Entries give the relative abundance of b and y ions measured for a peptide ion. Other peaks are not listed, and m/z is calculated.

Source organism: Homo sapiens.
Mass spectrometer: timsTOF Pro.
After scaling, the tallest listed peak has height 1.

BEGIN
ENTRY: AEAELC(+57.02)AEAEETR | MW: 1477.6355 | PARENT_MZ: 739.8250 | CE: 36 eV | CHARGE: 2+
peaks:
> (272.124,0.15) <b3>
> (276.167,0.19) <y2>
> (401.167,0.35) <b4>
> (405.209,0.25) <y3>
> (514.251,0.23) <b5>
> (534.252,0.63) <y4>
> (605.289,0.64) <y5>
> (674.281,0.29) <b6>
> (734.332,0.17) <y6>
> (745.319,0.43) <b7>
> (805.369,0.64) <y7>
> (874.361,0.26) <b8>
> (945.398,0.20) <b9>
> (965.399,1.00) <y8>
> (1074.441,0.17) <b10>
> (1078.483,0.44) <y9>
> (1207.526,0.24) <y10>
> (1278.563,0.46) <y11>
END

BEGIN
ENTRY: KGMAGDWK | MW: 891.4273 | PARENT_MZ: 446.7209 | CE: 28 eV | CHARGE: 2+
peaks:
> (333.192,0.58) <y2>
> (560.250,0.56) <b6>
> (576.278,0.84) <y5>
> (707.318,1.00) <y6>
> (764.340,0.77) <y7>
END

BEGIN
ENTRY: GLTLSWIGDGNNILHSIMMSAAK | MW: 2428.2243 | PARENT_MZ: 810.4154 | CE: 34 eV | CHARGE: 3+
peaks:
> (272.160,0.48) <b3>
> (376.219,0.48) <y4>
> (385.245,0.59) <b4>
> (472.277,0.50) <b5>
> (488.241,0.78) <y9²⁺>
> (601.325,0.44) <y11²⁺>
> (658.347,0.75) <y12²⁺>
> (658.356,0.44) <b6>
> (715.368,0.63) <y13²⁺>
> (743.879,0.89) <y14²⁺>
> (751.384,0.66) <y7>
> (771.440,0.37) <b7>
> (829.903,0.70) <y16²⁺>
> (838.416,0.29) <y8>
> (886.445,0.72) <y17²⁺>
> (975.475,1.00) <y9>
> (979.485,0.61) <y18²⁺>
> (1079.543,0.51) <y20²⁺>
> (1088.559,0.57) <y10>
END

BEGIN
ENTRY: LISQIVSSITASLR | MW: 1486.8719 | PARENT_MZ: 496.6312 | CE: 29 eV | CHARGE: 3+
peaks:
> (375.235,0.50) <y3>
> (442.266,0.46) <b4>
> (446.272,0.84) <y4>
> (547.320,1.00) <y5>
> (555.350,0.58) <b5>
> (654.419,0.18) <b6>
> (660.404,0.36) <y6>
> (747.436,0.56) <y7>
> (834.468,0.74) <y8>
END

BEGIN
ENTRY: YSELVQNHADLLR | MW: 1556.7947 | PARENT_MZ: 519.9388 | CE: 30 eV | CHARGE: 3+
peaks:
> (251.103,0.49) <b2>
> (288.203,0.23) <y2>
> (362.709,0.50) <y6²⁺>
> (401.287,0.58) <y3>
> (419.730,0.10) <y7²⁺>
> (516.314,0.24) <y4>
> (533.294,1.00) <y9²⁺>
> (587.351,0.58) <y5>
> (589.836,0.63) <y10²⁺>
> (654.357,0.30) <y11²⁺>
> (697.873,0.45) <y12²⁺>
> (724.410,0.32) <y6>
> (838.453,0.59) <y7>
> (966.512,0.28) <y8>
> (1065.580,0.09) <y9>
END

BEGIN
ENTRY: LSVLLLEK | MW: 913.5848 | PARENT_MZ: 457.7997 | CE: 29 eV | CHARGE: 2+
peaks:
> (300.192,0.77) <b3>
> (389.239,0.58) <y3>
> (413.276,1.00) <b4>
> (502.324,0.38) <y4>
> (526.360,0.70) <b5>
> (615.408,0.58) <y5>
> (714.476,0.87) <y6>
> (801.508,0.98) <y7>
END